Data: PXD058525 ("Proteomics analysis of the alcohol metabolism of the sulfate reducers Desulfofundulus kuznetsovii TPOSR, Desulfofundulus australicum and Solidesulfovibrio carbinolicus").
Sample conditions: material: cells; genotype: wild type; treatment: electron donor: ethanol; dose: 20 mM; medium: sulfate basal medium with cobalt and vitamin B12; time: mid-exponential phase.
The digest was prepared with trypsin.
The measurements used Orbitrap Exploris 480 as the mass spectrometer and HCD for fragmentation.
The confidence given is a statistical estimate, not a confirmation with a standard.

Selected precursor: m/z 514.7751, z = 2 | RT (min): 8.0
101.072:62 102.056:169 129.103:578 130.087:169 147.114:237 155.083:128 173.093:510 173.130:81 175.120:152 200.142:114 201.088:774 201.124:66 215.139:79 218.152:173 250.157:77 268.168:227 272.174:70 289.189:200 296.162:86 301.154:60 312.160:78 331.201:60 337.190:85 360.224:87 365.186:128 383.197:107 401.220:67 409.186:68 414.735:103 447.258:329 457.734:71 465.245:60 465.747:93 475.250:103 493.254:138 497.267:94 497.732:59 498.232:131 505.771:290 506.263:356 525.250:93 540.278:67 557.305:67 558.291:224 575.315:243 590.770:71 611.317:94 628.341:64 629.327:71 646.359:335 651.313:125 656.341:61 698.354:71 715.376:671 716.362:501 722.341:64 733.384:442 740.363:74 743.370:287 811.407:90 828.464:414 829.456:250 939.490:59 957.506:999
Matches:
- AEIS(-h2o)AQSAAAK (confidence 85%)
Modified residues: dehydration on S4; Cleavages seen: 10 of 10; Source protein: ATP synthase subunit b (atpF, A0A4P6HQP9); Residues: 108-118; Observed mass: 1027.536 Da
Peak assignments:
| m/z | ion |
|---|---|
| 101.072 | immonium Q |
| 102.056 | immonium E |
| 129.103 | y1-18 |
| 130.087 | y1-17 |
| 147.114 | y1 |
| 173.093 | a2 |
| 200.142 | y2-18 |
| 201.088 | b2 |
| 201.124 | y2-17 |
| 218.152 | y2 |
| 289.189 | y3 |
| 296.162 | b3-18 |
| 301.154 | int(SAAA) |
| 312.160 | int(EIS(-h2o)) |
| 360.224 | y4 |
| 365.186 | b4-18 |
| 383.197 | b4 |
| 414.735 | y9(2+) |
| 447.258 | y5 |
| 505.771 | precursor-18(2+) |
| 506.263 | precursor-17(2+) |
| 557.305 | y6-18 |
| 558.291 | y6-17 |
| 575.315 | y6 |
| 628.341 | y7-18 |
| 629.327 | y7-17 |
| 646.359 | y7 |
| 651.313 | b7-18 |
| 698.354 | y8-17 |
| 715.376 | y8 |
| 722.341 | b8-18 |
| 740.363 | b8 |
| 811.407 | b9 |
| 828.464 | y9 |
| 939.490 | y10-18 |
| 957.506 | y10 |